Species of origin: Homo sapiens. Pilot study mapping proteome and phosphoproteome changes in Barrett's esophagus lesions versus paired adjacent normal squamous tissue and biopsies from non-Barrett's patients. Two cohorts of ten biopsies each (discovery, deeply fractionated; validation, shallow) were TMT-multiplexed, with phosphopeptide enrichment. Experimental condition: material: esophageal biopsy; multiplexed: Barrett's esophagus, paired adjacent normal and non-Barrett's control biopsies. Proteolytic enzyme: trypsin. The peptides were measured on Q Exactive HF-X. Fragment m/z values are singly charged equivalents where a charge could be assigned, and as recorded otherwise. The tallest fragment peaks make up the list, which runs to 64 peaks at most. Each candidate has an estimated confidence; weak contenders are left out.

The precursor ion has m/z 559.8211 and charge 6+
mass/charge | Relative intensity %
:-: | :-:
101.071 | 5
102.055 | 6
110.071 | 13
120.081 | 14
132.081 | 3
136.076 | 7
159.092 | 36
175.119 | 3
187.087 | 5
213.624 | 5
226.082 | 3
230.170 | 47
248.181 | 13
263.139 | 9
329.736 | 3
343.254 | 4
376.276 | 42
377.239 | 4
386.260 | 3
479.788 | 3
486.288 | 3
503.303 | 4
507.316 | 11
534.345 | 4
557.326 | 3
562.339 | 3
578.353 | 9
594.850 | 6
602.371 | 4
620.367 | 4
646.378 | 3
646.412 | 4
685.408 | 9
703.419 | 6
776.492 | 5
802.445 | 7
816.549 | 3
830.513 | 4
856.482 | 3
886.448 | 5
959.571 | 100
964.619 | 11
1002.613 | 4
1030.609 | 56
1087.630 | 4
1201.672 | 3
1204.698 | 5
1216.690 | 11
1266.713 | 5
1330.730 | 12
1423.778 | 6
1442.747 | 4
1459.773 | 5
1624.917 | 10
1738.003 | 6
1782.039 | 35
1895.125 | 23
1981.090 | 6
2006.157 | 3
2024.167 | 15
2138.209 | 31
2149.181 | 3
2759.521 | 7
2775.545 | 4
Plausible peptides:
- [+229.1629]-AK[+229.1629]WDAWNELK[+229.1629]GTSK[+229.1629]EDAMK[+229.1629] [0.99]
Mods: a TMT 6/10/11-plex tag on the N-terminus, a TMT 6/10/11-plex tag on K2, a TMT 6/10/11-plex tag on K10, a TMT 6/10/11-plex tag on K14 and a TMT 6/10/11-plex tag on K19
Chemical formula: C137[13C]20H250N31[15N]5O41S
Theoretical neutral mass: 3352.8828 Da
Bond coverage: 11 of 18
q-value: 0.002
Neutral mass: 3352.883 Da
Order not fixed by the main ion series: A1-K2, W3-D4, K10-T12, S13-D16
Peak assignments: 102.06 [imm E] | 159.09 [imm W] | 230.17 [cleaved tag] | 329.74 [b2++] | 376.28 [y1] | 507.32 [y2] | 578.35 [y3] | 816.55 [a3] | 959.57 [b4] | 1002.61 [a5] | 1030.61 [b5] | 1216.69 [b6] | 1266.71 [y7] | 1330.73 [b7] | 1442.75 [b8-NH3] | 1459.77 [b8] | 1782.04 [y10] | 1895.13 [y11] | 2006.16 [y12-H2O] | 2024.17 [y12] | 2138.21 [y13] | 2759.52 [b16-NH3]